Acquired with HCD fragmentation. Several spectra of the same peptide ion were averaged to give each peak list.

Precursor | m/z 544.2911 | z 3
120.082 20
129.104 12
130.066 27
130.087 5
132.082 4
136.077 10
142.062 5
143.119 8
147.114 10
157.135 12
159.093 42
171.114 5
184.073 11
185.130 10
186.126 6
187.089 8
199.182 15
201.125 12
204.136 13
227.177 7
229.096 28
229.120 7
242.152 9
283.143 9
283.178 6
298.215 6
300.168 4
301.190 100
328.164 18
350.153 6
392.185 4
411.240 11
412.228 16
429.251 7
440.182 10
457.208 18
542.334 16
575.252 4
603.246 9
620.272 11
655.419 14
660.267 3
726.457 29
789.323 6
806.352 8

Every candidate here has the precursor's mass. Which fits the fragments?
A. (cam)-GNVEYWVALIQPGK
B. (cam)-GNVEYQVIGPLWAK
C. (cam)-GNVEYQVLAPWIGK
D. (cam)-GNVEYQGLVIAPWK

A fits best.

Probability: 0.99
Marked peaks:
129.104 y1-H2O
130.087 y1-NH3
136.077 imm Y
143.119 int VA-CO
147.114 y1
157.135 int AL-CO
159.093 imm W
171.114 int VA
185.130 int AL
186.126 y2-H2O
199.182 int LI-CO
201.125 int VE-CO
204.136 y2
227.177 int LI
229.096 b2
229.120 int VE
242.152 int IQ
283.143 int QPG
283.178 y3-H2O
298.215 int ALI
300.168 a3
301.190 y3
328.164 b3
350.153 int YW
392.185 int VEY
411.240 y4-H2O
429.251 y4
440.182 b4-NH3
457.208 b4
542.334 y5
603.246 b5-NH3
620.272 b5
655.419 y6
726.457 y7
789.323 b6-NH3
806.352 b6